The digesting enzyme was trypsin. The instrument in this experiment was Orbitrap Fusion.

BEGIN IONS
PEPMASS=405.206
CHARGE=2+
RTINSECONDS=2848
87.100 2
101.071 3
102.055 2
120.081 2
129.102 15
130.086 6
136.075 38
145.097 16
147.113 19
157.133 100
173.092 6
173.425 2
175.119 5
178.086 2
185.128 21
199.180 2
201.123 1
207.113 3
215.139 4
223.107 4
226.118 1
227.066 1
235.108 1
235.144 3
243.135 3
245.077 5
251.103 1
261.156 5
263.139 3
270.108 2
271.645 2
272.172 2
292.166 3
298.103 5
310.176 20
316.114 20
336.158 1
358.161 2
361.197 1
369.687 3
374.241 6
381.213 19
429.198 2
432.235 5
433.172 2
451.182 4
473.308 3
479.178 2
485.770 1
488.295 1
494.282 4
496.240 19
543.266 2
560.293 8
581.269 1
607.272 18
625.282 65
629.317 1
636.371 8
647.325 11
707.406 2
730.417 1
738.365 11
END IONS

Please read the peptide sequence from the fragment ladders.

Given a precursor m/z of 405.206 and a charge of 2+, the neutral mass equals 808.397 Da.

In the y series, reading runs from the C-terminus and begins at water plus a proton (19.018):
y1 147.113: +128.095 = K
y2 310.176: +163.063 = Y
y3 381.213: +71.037 = A
y4 496.240: +115.027 = D
y5 625.282: +129.042 = E
y6 738.365: +113.083 = L/I
Remaining mass between the last y ion and MH+: 71.04 = A

From a start of one proton (1.007), the b ions read from the N-terminal end:
b2 185.128: +184.121 = a gap that could be A + L/I
b4 429.198: +244.070 = a gap that could be D + E, or M(+15.99) + P
The whole peptide (MH+ - H2O) lies 362.20 above the last b ion, matching a gap (residues unknown)

matched_peptide = ALEDAYK; calculated_mass = 808.397 Da. Telling L from I takes more than these masses.

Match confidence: almost certain, 99%
Identified fragments: 147.113 = y1, 310.176 = y2, 381.213 = y3, 496.240 = y4, 625.282 = y5, 738.365 = y6, 369.687 = y6(2+), 185.128 = b2, 429.198 = b4, 129.102 = y1-H2O, 130.086 = y1-NH3, 292.166 = y2-H2O, 607.272 = y5-H2O, 157.133 = a2, 207.113 = int. AY-CO, 215.139 = int. LE-CO, 227.066 = int. ED-H2O, 235.108 = int. AY, 243.135 = int. LE, 245.077 = int. ED, 298.103 = int. EDA-H2O, 316.114 = int. EDA, 358.161 = int. LED, 479.178 = int. EDAY, 102.055 = imm. E, 136.075 = imm. Y